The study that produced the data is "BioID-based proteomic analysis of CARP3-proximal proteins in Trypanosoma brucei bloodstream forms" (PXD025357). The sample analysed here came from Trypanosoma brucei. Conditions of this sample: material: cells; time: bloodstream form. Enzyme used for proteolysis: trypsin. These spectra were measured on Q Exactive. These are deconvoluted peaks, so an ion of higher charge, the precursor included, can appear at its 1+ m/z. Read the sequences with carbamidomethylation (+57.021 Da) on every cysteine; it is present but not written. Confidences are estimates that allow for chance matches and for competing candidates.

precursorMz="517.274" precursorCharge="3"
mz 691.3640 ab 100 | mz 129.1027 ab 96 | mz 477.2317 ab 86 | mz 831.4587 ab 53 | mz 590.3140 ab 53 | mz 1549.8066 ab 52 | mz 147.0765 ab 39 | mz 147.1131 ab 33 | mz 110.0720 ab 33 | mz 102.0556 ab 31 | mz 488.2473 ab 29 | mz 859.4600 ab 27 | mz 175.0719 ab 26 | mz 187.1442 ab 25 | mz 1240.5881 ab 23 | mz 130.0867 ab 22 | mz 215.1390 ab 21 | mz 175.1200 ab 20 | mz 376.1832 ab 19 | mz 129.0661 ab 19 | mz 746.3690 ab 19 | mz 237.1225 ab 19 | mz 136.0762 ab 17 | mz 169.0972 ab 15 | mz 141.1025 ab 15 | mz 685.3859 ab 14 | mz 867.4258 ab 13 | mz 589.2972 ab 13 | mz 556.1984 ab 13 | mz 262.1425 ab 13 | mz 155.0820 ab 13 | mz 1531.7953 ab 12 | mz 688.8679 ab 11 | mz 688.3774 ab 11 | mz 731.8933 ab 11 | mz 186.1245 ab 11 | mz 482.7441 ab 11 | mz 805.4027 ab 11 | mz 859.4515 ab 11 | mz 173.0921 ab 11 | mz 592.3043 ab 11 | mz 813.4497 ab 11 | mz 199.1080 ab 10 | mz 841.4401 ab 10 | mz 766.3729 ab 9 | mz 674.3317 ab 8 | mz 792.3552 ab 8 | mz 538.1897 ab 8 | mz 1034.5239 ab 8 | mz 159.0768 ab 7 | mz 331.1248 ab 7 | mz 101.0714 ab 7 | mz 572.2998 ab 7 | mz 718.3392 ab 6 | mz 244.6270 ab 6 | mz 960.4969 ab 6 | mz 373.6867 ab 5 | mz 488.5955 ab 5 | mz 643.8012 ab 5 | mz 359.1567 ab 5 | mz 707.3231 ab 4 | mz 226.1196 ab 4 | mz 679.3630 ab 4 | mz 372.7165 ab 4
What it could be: {"SSGKKEEITITNDK": 0.99}
PTMs: none
Chemical formula: C64H112N18O26
Explained intensity: 59%
Cleavages seen: 9 of 13
Taxon: Trypanosoma brucei
Precursor neutral mass: 1548.800 Da
Annotation: [(102.0556, "immonium E"), (129.1027, "y1-H2O"), (130.0867, "y1-NH3"), (147.0765, "a2"), (147.1131, "y1"), (175.0719, "b2"), (262.1425, "y2"), (331.1248, "int TND"), (359.1567, "y3-NH3"), (373.6867, "b7²⁺"), (376.1832, "y3"), (477.2317, "y4"), (572.2998, "y5-H2O"), (590.3140, "y5"), (674.3317, "y6-NH3"), (688.3774, "y12²⁺"), (691.3640, "y6"), (731.8933, "y13²⁺"), (746.3690, "b7"), (831.4587, "a8"), (841.4401, "b8-H2O"), (859.4515, "b8"), (960.4969, "b9"), (1549.8066, "precursor")]